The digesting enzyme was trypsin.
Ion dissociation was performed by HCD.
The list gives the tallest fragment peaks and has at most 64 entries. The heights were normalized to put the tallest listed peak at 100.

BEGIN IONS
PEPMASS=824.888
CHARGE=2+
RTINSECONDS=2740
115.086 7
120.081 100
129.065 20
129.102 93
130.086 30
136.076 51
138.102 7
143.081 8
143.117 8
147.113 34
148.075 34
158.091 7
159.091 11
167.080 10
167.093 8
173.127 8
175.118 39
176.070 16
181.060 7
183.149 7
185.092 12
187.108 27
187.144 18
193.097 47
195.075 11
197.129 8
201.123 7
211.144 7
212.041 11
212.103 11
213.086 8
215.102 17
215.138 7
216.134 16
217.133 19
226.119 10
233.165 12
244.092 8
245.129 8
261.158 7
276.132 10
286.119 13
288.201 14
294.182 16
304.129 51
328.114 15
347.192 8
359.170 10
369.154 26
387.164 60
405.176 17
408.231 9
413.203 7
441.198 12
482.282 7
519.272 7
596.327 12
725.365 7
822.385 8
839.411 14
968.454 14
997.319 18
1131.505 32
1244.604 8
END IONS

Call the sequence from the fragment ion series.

Precursor m/z 824.888, charge 2+, neutral mass 1647.761 Da.

In the y series, reading runs from the C-terminus and begins at water plus a proton (19.018):
y1 175.118: +156.100 = R
y2 288.201: +113.083 = L/I
y4 482.282: +194.081 = tentatively G + H, order unknown
y5 596.327: +114.045 = N
y6 725.365: +129.038 = E
y7 839.411: +114.046 = N
y8 968.454: +129.043 = E
y9 1131.505: +163.051 = Y
y10 1244.604: +113.099 = L/I
MH+ - last y ion: 404.16 = residues left unassigned

With a proton (1.007) as the starting point, the b ladder from the N-terminus reads:
b1 176.070: +175.063 = F with the terminal +27.99
b2 304.129: +128.059 = Q
b3 405.176: +101.047 = T

Putting the steps together: [Formyl]-FQTLYENEN<194.081>LR. This is not a full sequence. Each L may be isoleucine.

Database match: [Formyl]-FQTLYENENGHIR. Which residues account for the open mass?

Gap 194.081 -> GH (194.080)
Its calculated mass is 1647.764 Da, and the precursor gives 1647.761.

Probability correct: 90%
Interpreted peaks: 120.081 [Imm-F], 136.076 [Imm-Y], 148.075 [a1+], 158.091 [y1-NH3+], 175.118 [y1+], 176.070 [b1+], 187.144 [int. TL-CO], 197.129 [int. TL-H2O], 215.138 [int. TL], 244.092 [int. EN], 276.132 [a2+], 286.119 [b2-H2O+], 288.201 [y2+], 304.129 [b2+], 387.164 [b3-H2O+], 405.176 [b3+], 408.231 [y3-NH3+], 482.282 [y4+], 596.327 [y5+], 725.365 [y6+], 822.385 [y7-NH3+], 839.411 [y7+], 968.454 [y8+], 1131.505 [y9+], 1244.604 [y10+]